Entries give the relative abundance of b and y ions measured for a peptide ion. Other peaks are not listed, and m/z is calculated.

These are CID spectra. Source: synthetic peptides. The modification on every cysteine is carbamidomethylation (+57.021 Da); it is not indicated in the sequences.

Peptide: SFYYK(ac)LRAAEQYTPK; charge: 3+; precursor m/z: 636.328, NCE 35
235.1077	6	b2
398.1711	3	b3
500.7662	6	b7 2+
508.2766	1	y4
532.2802	3	y9 2+
536.2847	3	b8 2+
561.2344	1	b4
571.8033	2	b9 2+
588.8222	6	y10 2+
673.8750	5	y11 2+
731.3399	1	b5
755.4066	27	y12 2+
765.3777	2	y6
836.9383	100	y13 2+
907.4520	6	y8

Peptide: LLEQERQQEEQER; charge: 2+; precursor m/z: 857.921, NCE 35
409.6856	2	y6 2+
432.2201	23	y3
473.7149	2	y7 2+
484.2766	4	b4
513.2723	2	b8 2+
551.7654	77	y8 2+
561.2627	72	y4
577.7936	6	b9 2+
613.3192	87	b5
616.2867	6	y9 2+
642.3149	4	b10 2+
680.3160	94	y10 2+
690.3053	30	y5
706.3442	19	b11 2+
744.8373	43	y11 2+
769.4203	55	b6
770.8655	19	b12 2+
801.3793	49	y12 2+
818.3639	43	y6
897.4789	13	b7
946.4225	53	y7
1025.5375	32	b8
1102.5236	6	y8
1154.5801	100	b9
1283.6227	60	b10
1411.6812	13	b11
1540.7238	40	b12

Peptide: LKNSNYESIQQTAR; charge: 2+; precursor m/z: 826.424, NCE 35
242.1863	1	b2
246.1561	1	y2
347.2037	8	y3
356.2292	19	b3
443.2613	9	b4
466.7434	1	y8 2+
475.2623	15	y4
548.2751	1	y9 2+
557.3042	4	b5
589.2960	3	b10 2+
603.3209	46	y5
648.8126	4	y11 2+
703.8492	4	b12 2+
705.8340	2	y12 2+
716.4050	14	y6
720.3675	16	b6
739.3677	2	b13 2+
769.8815	18	y13 2+
803.4370	51	y7
849.4101	19	b7
932.4796	38	y8
936.4421	8	b8
1049.5262	21	b9
1095.5430	21	y9
1177.5848	10	b10
1209.5858	20	y10
1296.6179	100	y11
1305.6433	8	b11
1406.6910	3	b12
1477.7281	7	b13

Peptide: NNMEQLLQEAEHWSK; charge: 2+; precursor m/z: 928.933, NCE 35
360.1336	8	b3
420.2242	21	y3
489.1762	11	b4
557.2831	41	y4
564.2776	7	y9 2+
617.2348	11	b5
684.8489	46	y11 2+
686.3256	38	y5
719.3250	2	b12 2+
730.3188	25	b6
749.3702	10	y12 2+
757.3628	49	y6
814.8905	48	y13 2+
843.4029	49	b7
855.8807	13	b14 2+
871.9120	21	y14 2+
886.4053	69	y7
971.4615	8	b8
1014.4639	62	y8
1100.5040	15	b9
1127.5480	100	y9
1171.5413	11	b10
1240.6321	59	y10
1300.5837	13	b11
1368.6907	36	y11
1437.6427	30	b12
1497.7333	26	y12
1623.7220	21	b13
1628.7737	7	y13
1710.7540	8	b14

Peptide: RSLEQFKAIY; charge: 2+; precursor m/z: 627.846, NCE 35
295.1652	7	y2
357.2245	3	b3
445.2481	11	b7 2+
480.7667	71	b8 2+
486.2671	16	b4
494.2973	5	y4
537.3087	100	b9 2+
614.3256	21	b5
641.3657	2	y5
761.3940	40	b6
769.4243	2	y6
889.4890	30	b7
960.5261	11	b8

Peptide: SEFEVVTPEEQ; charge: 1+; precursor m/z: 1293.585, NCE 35
493.1929	5	b4
502.2144	80	y4
592.2613	13	b5
603.2620	57	y5
691.3297	14	b6
702.3304	17	y6
792.3774	83	b7
801.3989	6	y7
889.4302	5	b8
930.4415	5	y8
1018.4728	12	b9
1077.5099	2	y9
1147.5154	100	b10
1206.5525	5	y10

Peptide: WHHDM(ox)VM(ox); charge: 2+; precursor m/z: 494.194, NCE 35
166.0532	59	y1
265.1216	36	y2
324.1455	45	b2
362.1370	5	b5 2+
401.1545	5	y6 2+
412.1570	61	y3
461.2044	25	b3
527.1840	11	y4
576.2314	20	b4
664.2429	43	y5
723.2668	32	b5
801.3018	12	y6
822.3351	100	b6

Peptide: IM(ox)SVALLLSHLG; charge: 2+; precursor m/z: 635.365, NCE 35
261.1267	18	b2
326.1823	18	y3
348.1588	12	b3
413.2143	35	y4
447.2272	12	b4
505.3057	6	y10 2+
518.2643	29	b5
526.2984	53	y5
541.3074	82	b10 2+
578.8234	82	y11 2+
597.8494	53	b11 2+
744.4324	24	b7
752.4665	41	y7
823.5036	59	y8
857.5165	29	b8
922.5720	24	y9
944.5485	12	b9
1009.6041	100	y10
1081.6074	12	b10
1156.6394	12	y11

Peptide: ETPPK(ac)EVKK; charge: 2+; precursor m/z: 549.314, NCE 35
231.0975	2	b2
374.2762	1	y3
425.2031	6	b4
434.2686	100	y7 2+
484.7924	9	y8 2+
770.4771	3	y6
867.5298	11	y7

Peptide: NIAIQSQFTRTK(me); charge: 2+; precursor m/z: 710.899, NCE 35
228.1343	22	b2
262.1761	7	y2
299.1714	40	b3
412.2554	9	b4
418.2773	7	y3
505.2749	9	y8 2+
519.3250	12	y4
540.3140	4	b5
561.8170	32	y9 2+
580.3146	2	b10 2+
597.3355	100	y10 2+
627.3461	4	b6
653.8775	21	y11 2+
666.3933	20	y5
755.4046	2	b7
794.4519	15	y6
881.4839	66	y7
902.4730	3	b8
1003.5208	2	b9
1009.5425	78	y8
1122.6266	37	y9
1159.6218	15	b10
1193.6637	48	y10
1260.6696	13	b11

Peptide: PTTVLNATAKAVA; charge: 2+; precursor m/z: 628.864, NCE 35
189.1234	1	y2
199.1077	2	b2
260.1605	1	y3
300.1554	3	b3
316.1923	2	y7 2+
388.2554	3	y4
399.2238	7	b4
429.7558	1	y9 2+
459.2926	3	y5
479.2900	1	y10 2+
499.2875	8	b10 2+
512.3079	15	b5
534.8060	100	b11 2+
560.3402	8	y6
580.3377	4	y12 2+
584.3402	78	b12 2+
697.3879	11	b7
745.4203	12	y8
798.4356	4	b8
858.5043	9	y9
869.4727	7	b9
957.5728	2	y10
997.5677	8	b10
1058.6205	3	y11
1068.6047	20	b11

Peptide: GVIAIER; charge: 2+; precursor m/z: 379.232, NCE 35
157.0972	13	b2
175.1190	7	y1
270.1812	24	b3
301.1870	41	y5 2+
304.1616	15	y2
341.2183	21	b4
350.7213	4	y6 2+
417.2456	47	y3
454.3024	8	b5
488.2827	100	y4
583.3450	3	b6
601.3668	33	y5

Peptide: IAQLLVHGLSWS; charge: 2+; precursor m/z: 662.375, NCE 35
292.1292	10	y2
313.1870	6	b3
379.1612	20	y3
416.7556	2	b8 2+
426.2711	6	b4
449.7427	9	y8 2+
473.2976	2	b9 2+
492.2453	3	y4
506.2847	2	y9 2+
516.8137	6	b10 2+
539.3552	21	b5
549.2667	14	y5
570.3140	18	y10 2+
605.8326	22	y11 2+
609.8533	79	b11 2+
638.4236	18	b6
686.3256	16	y6
775.4825	11	b7
785.3940	15	y7
832.5040	3	b8
898.4781	11	y8
945.5880	100	b9
1011.5622	7	y9
1032.6200	38	b10
1139.6207	3	y10
1210.6578	3	y11
1218.6993	1	b11